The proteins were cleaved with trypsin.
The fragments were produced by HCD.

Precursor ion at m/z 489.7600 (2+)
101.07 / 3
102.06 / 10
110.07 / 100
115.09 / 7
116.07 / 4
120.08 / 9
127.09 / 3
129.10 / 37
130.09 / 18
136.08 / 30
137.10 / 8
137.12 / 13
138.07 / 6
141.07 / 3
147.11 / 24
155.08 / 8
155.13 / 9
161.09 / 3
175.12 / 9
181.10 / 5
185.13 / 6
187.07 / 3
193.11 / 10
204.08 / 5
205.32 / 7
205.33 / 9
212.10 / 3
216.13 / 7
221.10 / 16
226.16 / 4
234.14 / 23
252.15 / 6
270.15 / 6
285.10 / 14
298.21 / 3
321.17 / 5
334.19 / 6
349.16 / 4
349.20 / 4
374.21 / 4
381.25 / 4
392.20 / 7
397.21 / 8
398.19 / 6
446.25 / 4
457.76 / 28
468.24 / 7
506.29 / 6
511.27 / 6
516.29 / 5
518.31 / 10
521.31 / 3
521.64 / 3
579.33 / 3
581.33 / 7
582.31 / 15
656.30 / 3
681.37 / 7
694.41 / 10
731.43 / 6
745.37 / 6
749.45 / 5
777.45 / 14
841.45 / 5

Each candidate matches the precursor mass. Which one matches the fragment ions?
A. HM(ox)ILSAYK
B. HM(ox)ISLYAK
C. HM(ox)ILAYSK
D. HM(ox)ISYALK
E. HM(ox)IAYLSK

C fits best. b and y ions matched to peaks: 8 for A, 6 for B, 12 for C, 6 for D and 8 for E.

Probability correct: 0.99
Fragment matches: 110.07 -> imm H, 129.10 -> y1-H2O, 130.09 -> y1-NH3, 136.08 -> imm Y, 147.11 -> y1, 185.13 -> int(LA), 216.13 -> y2-H2O, 221.10 -> b2-CH4SO, 234.14 -> y2, 285.10 -> b2, 298.21 -> int(ILA), 334.19 -> b3-CH4SO, 374.21 -> int(M(ox)IL), 397.21 -> y3, 398.19 -> b3, 457.76 -> p-CH4SO(2+), 468.24 -> y4, 511.27 -> b4, 518.31 -> b5-CH4SO, 581.33 -> y5, 582.31 -> b5, 681.37 -> b6-CH4SO, 694.41 -> y6, 745.37 -> b6, 777.45 -> y7-CH4SO, 841.45 -> y7